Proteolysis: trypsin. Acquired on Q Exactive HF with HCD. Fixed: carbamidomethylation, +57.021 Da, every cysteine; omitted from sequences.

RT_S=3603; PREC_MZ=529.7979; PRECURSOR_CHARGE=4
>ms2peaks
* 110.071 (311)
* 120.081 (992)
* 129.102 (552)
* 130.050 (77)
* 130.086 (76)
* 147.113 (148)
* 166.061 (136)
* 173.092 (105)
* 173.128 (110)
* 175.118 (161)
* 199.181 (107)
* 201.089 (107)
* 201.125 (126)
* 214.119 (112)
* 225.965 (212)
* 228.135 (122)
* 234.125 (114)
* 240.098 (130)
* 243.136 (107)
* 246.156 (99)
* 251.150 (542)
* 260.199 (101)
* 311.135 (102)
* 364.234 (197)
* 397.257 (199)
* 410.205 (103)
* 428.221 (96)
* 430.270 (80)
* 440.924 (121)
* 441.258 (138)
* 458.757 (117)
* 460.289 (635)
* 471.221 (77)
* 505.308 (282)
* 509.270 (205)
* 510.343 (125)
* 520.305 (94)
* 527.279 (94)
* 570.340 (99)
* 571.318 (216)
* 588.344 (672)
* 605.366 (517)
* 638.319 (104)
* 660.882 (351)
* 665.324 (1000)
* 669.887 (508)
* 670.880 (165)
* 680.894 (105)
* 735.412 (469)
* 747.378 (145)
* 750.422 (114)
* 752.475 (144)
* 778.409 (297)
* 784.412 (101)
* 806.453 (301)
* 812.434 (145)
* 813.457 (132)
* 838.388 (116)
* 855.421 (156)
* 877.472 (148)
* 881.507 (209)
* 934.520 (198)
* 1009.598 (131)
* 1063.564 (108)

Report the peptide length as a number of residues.
18 residues.

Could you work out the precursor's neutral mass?
It is 2115.162 Da, since (m/z − 1.00728) × 4 gives that value.

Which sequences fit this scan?
LHLEGDIESLKEELIHLK (very strong, 99%)

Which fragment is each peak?
147.113: y1, 260.199: y2, 397.257: y3, 510.343: y4, 752.475: y6, 881.507: y7, 441.258: y7^2, 1009.598: y8, 505.308: y8^2, 605.366: y10^2, 669.887: y11^2, 251.150: b2, 364.234: b3, 665.324: b6, 778.409: b7, 747.378: b13^2, 129.102: y1-H2O, 130.086: y1-NH3, 660.882: y11-H2O^2, 110.071: H immonium
Likely co-fragmented peptide: EAINVEQAFQTIAR (3+), giving 175.118: y1, 201.089: b2, 246.156: y2, 460.289: y4, 527.279: b5, 588.344: y5, 735.412: y6, 806.453: y7, 855.421: b8